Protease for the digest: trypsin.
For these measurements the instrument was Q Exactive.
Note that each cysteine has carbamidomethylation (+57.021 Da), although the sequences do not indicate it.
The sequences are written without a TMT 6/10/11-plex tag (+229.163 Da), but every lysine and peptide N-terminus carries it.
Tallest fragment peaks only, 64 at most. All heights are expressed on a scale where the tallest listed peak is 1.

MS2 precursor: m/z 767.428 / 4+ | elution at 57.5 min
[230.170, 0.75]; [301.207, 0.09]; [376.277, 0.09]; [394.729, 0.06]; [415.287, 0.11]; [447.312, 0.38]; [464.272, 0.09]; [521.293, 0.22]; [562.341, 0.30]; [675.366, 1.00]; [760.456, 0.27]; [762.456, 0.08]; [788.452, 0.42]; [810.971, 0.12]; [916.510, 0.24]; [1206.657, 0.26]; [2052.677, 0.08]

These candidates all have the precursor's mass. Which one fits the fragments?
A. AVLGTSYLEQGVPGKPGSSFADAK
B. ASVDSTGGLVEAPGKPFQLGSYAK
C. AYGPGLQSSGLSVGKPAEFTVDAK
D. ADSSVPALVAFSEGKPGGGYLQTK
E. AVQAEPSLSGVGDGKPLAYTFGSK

Choice C, AYGPGLQSSGLSVGKPAEFTVDAK. A count of matched b and y ions gives 4 for A, 3 for B, 12 for C, 2 for D and 2 for E.

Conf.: 0.99
Explained peaks:
675.366,b5
230.170,intact tag
788.452,b6
447.312,y2
562.341,y3
760.456,a6
1206.657,y9
916.510,b7
521.293,b3
810.971,y11 2+
415.287,internal-GK
301.207,b1
464.272,b2
376.277,y1
762.456,y5